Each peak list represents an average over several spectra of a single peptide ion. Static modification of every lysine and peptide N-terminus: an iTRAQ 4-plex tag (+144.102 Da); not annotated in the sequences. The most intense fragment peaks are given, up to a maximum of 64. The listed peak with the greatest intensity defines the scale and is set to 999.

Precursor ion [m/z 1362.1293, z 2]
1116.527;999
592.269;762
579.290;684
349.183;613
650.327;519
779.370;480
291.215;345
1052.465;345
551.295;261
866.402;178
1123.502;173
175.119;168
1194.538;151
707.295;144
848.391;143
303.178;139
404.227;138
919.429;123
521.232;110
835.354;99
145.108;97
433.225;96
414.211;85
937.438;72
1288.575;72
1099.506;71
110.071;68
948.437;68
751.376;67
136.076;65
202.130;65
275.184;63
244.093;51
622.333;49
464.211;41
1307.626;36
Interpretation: GTEFAESADAALQGDPALQDAGDSSR (confidence 0.99)
Modified residues: only the fixed ones | Chemical formula: C109[13C]3H175N32[15N]O46 | Monoisotopic mass: 2722.2440 Da | Intensity explained: 92% | Bond coverage: 21 of 25 | Order taken from the database: E3-F4, G14-D15, P16-A17
Fragment ions:
* 175.119 = y1
* 349.183 = y3
* 464.211 = y4
* 521.232 = y5
* 592.269 = y6
* 707.295 = y7
* 835.354 = y8
* 948.437 = y9
* 1116.527 = y11
* 1288.575 = y13
* 202.130 = b1
* 303.178 = b2
* 579.290 = b4
* 650.327 = b5
* 779.370 = b6
* 866.402 = b7
* 937.438 = b8
* 1052.465 = b9
* 1123.502 = b10
* 1194.538 = b11
* 1307.626 = b12
* 1099.506 = y11-NH3
* 414.211 = b3-H2O
* 848.391 = b7-H2O
* 919.429 = b8-H2O
* 275.184 = a2
* 404.227 = a3
* 551.295 = a4
* 622.333 = a5
* 751.376 = a6
* 244.093 = int. QD
* 145.108 = tag ion

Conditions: The sample was obtained from Plasmodium falciparum. The technique used to fragment the peptides was HCD.